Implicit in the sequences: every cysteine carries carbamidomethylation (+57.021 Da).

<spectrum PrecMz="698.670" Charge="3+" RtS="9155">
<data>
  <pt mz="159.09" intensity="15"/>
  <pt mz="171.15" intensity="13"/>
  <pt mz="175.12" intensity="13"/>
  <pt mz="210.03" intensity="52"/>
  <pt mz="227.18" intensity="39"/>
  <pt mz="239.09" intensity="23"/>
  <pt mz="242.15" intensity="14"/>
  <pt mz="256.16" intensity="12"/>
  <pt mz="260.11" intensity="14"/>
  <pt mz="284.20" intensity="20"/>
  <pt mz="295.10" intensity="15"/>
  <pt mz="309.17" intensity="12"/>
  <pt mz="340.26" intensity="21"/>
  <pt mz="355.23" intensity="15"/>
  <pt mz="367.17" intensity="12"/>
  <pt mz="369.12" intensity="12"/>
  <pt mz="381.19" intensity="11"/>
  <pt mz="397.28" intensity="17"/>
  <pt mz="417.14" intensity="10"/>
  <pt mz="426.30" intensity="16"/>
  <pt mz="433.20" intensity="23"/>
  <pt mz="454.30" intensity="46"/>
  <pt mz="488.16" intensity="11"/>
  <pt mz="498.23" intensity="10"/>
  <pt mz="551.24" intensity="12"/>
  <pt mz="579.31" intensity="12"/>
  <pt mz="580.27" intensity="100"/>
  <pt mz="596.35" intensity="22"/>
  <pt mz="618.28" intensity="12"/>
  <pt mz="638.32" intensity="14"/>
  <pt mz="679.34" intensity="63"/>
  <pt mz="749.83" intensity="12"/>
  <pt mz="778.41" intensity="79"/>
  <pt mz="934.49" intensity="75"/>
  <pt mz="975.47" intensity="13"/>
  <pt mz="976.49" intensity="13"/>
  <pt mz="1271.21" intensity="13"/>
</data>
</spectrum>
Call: GMAMNLDVDNVGVVVFGNDK [90%]
Matched intensity: 47%; Cleavages seen: 7 of 19; Protein match: ATP synthase subunit alpha, mitochondrial (atp-1, Q9XXK1); Protein positions: 89-108; Organism: Caenorhabditis elegans; Order taken from the database: G1-A3, M4-L6, D7-V11, G12-V13, G17-K20
Assigned peaks: int. VGV at 256.16, b3 at 260.11, int. VGVV at 355.23, y7-NH3²⁺ at 381.19, y4 at 433.20, b5-NH3 at 488.16, y5 at 580.27, b6 at 618.28, y6 at 679.34, y7 at 778.41, y9 at 934.49

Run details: Taxonomy: Caenorhabditis elegans. The sample: material: whole worms; extract: tryptic digest of worm lysate. The digesting enzyme was trypsin. For these measurements the instrument was Q Exactive.